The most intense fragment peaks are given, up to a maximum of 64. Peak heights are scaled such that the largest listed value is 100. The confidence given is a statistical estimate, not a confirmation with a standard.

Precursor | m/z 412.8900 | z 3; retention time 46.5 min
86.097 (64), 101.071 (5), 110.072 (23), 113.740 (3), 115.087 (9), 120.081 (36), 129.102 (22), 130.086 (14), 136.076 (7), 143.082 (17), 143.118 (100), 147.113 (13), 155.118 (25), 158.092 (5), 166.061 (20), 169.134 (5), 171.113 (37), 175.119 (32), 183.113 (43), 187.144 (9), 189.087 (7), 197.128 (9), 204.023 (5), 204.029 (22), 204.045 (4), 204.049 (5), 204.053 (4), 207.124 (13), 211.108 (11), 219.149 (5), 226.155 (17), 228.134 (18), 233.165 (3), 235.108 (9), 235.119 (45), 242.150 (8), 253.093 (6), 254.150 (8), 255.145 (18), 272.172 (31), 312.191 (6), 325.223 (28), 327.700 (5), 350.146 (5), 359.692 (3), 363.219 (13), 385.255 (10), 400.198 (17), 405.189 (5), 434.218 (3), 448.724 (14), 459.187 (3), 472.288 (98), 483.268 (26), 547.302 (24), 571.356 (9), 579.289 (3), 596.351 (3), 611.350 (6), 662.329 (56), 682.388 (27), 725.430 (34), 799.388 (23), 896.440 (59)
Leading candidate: VAAVPHDLQMR, very strong, 99%
Mods: none
Elemental formula: C53H89N17O15S
Monoisotopic mass: 1235.6445 Da
Bond coverage: 8 of 10
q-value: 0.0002
Observed mass: 1235.648 Da
Peaks accounted for: imm L/I (86.097); imm Q (101.071); imm H (110.072); a2 (143.118); y1-NH3 (158.092); b2 (171.113); y1 (175.119); b3 (242.150); int PHD (350.146); y6 2+ (400.198); y3 (434.218); y7 2+ (448.724); y4 (547.302); y5 (662.329); y6 (799.388); y7 (896.440)

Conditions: Cleaved with trypsin. Data were collected on Q Exactive.